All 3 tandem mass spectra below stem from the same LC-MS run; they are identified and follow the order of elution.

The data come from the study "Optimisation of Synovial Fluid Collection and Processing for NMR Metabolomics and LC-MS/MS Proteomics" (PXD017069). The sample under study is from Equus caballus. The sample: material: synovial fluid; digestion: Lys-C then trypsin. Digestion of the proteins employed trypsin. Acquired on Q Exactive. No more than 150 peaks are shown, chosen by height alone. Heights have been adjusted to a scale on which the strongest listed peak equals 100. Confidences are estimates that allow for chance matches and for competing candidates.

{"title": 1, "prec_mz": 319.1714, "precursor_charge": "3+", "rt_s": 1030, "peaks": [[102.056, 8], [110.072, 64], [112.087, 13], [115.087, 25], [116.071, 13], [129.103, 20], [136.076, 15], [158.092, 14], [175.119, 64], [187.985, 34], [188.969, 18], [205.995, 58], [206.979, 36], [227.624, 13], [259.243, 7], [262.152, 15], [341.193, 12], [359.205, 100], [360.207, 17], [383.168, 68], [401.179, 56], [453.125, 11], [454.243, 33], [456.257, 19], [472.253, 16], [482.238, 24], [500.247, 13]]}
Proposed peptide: EDRVPPSR
Confidence: 99%
Other possibilities: none in contention
Precursor mass error: +4.3 ppm
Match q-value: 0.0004
Fragment matches: 102.056 [a1] | 112.087 [immonium R-NH3] | 158.092 [y1-NH3] | 175.119 [y1] | 262.152 [y2] | 341.193 [y3-H2O] | 359.205 [y3] | 360.207 [y3 isotope] | 383.168 [b3-H2O] | 401.179 [b3] | 456.257 [y4] | 472.253 [a4] | 482.238 [b4-H2O] | 500.247 [b4]

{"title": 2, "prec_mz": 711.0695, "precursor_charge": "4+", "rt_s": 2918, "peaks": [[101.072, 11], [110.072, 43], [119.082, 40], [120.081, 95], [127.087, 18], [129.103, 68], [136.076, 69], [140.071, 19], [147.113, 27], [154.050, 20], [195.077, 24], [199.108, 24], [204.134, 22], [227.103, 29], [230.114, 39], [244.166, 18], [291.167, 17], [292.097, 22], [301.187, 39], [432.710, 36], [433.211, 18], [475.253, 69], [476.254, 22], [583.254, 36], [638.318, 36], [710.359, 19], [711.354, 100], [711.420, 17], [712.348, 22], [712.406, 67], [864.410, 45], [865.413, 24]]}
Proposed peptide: TQSM(ox)GLGSDGFTDSHHFGVPEYPSSGK
Confidence: 85%
Other possibilities: none in contention
Precursor mass error: +5.0 ppm
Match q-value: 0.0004
Fragment matches: 101.072 [immonium Q] | 110.072 [immonium H] | 120.081 [immonium F] | 129.103 [y1-H2O] | 136.076 [immonium Y] | 147.113 [y1] | 199.108 [PE-CO internal] | 204.134 [y2] | 227.103 [PE internal] | 230.114 [b2] | 291.167 [y3] | 292.097 [SM(ox)G internal] | 432.710 [y8^2+] | 433.211 [y8^2+ isotope] | 475.253 [y5] | 476.254 [y5 isotope] | 638.318 [y6] | 864.410 [y8] | 865.413 [y8 isotope]

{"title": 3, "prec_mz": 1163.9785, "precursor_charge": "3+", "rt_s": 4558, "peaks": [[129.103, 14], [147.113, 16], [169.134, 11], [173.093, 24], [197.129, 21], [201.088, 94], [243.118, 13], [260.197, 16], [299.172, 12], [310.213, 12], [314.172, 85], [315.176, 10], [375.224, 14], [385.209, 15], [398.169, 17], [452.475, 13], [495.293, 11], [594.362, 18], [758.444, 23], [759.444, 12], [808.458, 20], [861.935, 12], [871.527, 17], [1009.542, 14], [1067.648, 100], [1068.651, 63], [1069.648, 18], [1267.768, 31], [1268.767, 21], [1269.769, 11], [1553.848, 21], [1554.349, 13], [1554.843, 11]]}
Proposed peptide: AELAPDGQGATLRIPITC(cam)TASVSLPVIGQVVDLK
Confidence: 90%
Other possibilities: none in contention
Precursor mass error: +6.4 ppm
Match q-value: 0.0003
Fragment matches: 129.103 [y1-H2O] | 147.113 [y1] | 169.134 [PV-CO internal] | 173.093 [a2] | 197.129 [PV internal] | 201.088 [b2] | 260.197 [y2] | 299.172 [IGQ internal] | 310.213 [LPV internal] | 314.172 [b3] | 315.176 [b3 isotope] | 375.224 [y3] | 385.209 [b4] | 398.169 [PDGQ internal] | 495.293 [PVIGQ internal] | 594.362 [PVIGQV internal] | 758.444 [y7] | 759.444 [y7 isotope] | 871.527 [y8] | 1067.648 [y10] | 1068.651 [y10 isotope] | 1069.648 [y10 2nd isotope] | 1267.768 [y12] | 1268.767 [y12 isotope] | 1269.769 [y12 2nd isotope]